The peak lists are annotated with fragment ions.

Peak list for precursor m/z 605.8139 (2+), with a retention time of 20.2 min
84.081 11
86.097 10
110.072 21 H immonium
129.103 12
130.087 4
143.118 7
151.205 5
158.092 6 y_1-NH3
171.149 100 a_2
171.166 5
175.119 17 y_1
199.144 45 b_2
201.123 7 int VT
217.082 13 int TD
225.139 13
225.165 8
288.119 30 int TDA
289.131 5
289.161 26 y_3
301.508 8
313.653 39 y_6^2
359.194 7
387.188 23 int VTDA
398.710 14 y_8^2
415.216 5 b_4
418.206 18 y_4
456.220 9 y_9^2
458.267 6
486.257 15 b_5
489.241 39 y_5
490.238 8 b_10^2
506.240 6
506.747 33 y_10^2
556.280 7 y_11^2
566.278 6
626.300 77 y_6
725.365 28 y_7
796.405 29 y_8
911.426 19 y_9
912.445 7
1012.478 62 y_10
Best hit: VVTDAVHAEGGR
Confidence in the match: 0.99
Modified residues: none | Formula: C50H83N17O18 | Calculated monoisotopic mass: 1209.6102 Da | Mass error: +2.5 ppm | Matched intensity: 85% | Bonds covered: 11 of 11 | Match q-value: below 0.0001

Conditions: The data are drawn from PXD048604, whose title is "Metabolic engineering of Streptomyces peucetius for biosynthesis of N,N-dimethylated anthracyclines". Sample: Streptomyces peucetius subsp. caesius. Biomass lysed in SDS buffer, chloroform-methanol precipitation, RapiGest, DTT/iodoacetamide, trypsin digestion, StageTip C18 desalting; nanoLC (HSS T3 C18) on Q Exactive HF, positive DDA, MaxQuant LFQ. Digestion protease: trypsin. The instrument was Q Exactive HF, and the fragmentation method was HCD.